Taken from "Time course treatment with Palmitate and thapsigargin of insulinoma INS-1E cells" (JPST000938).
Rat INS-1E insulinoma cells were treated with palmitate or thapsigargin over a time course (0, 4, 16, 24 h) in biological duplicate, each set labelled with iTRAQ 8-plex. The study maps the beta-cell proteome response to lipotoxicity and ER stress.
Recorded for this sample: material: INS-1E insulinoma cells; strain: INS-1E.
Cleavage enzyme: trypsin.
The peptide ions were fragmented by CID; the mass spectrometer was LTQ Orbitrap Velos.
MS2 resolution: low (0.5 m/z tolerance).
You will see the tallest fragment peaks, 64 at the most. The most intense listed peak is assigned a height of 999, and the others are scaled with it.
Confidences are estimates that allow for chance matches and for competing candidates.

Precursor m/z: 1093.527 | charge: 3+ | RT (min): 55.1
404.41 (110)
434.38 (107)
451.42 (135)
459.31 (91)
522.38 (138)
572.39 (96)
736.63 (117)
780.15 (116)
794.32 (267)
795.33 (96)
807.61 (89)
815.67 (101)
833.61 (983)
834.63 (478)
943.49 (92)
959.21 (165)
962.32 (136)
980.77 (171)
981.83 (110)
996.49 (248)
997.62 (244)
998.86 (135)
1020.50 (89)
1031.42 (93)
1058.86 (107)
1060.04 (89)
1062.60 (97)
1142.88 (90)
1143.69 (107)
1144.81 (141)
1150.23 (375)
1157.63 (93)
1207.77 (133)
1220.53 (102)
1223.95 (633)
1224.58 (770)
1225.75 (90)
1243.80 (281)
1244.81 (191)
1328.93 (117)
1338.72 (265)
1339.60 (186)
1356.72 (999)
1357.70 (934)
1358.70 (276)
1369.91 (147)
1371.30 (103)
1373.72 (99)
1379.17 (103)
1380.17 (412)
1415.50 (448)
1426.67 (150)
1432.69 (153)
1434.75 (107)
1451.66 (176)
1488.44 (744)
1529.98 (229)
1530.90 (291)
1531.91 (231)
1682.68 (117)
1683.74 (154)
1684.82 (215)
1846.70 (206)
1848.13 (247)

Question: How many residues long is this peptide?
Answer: Peptide length = 22 residues.

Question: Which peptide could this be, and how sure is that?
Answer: [iTRAQ8plex]-VLYC[Carbamidomethyl]GVC[Carbamidomethyl]SLPTEYC[Carbamidomethyl]EYM[Oxidation]PDVAK[iTRAQ8plex]
Est. probability: 0.99
Also possible: nothing close

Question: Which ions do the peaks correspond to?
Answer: 404.41 is b1 | 434.38 is y1-NH3 | 451.42 is y1 | 522.38 is y2 | 572.39 is y7^2+ | 736.63 is y4 | 833.61 is y5 | 834.63 is y5 isotope | 962.32 is y13^2+ | 980.77 is y6 | 981.83 is y6 isotope | 996.49 is b6 | 1143.69 is y7 | 1150.23 is b16^2+ | 1220.53 is y18^2+ | 1223.95 is b17^2+ | 1243.80 is b8 | 1244.81 is b8 isotope | 1338.72 is b9-H2O | 1339.60 is b9-H2O isotope | 1356.72 is b9 | 1357.70 is b9 isotope | 1379.17 is b20^2+ | 1432.69 is y9 | 1683.74 is b12

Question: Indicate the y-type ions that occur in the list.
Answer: y1, y2, y4, y5, y6, y7, y9, y13 and y18.

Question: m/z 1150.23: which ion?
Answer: What appears at m/z 1150.23 is b16^2+, namely the first 16 residues (VLYCGVCSLPTEYCEY), charge 2+.

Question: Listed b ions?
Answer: b1, b6, b8, b9, b12, b16, b17 and b20.

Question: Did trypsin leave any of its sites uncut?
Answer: None were missed.